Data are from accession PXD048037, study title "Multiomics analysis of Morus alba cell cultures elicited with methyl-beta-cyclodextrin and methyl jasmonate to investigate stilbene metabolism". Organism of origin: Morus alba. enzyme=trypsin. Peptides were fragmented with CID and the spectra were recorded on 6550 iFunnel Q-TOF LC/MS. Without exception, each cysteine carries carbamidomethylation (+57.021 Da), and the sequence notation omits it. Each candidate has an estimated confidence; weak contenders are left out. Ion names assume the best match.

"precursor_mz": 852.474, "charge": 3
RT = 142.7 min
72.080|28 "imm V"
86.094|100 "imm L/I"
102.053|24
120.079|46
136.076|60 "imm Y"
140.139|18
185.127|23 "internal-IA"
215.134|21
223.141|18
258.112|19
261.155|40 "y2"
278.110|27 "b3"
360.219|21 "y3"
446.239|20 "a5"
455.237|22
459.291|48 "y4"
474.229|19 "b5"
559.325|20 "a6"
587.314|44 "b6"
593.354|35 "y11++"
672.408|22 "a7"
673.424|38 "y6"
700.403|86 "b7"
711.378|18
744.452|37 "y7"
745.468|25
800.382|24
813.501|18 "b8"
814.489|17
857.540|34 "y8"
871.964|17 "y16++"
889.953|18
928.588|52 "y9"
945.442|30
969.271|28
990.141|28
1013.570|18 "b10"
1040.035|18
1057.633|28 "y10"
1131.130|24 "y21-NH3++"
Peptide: GGYPVLIIAEDIEQEALATLVVNK [0.99]
Modified residues: none | Formula: C116H191N27O37 | Explained intensity: 70% | Cleavages seen: 15 of 23 | Source protein: RuBisCO large subunit-binding protein subunit beta (L484_002945, W9QWD3) | Residues: 300-323 | Neutral mass: 2554.400 Da | Order taken from the database: G1-Y3, P4-V5, A9-E10, D11-E13, T19-L20, N23-K24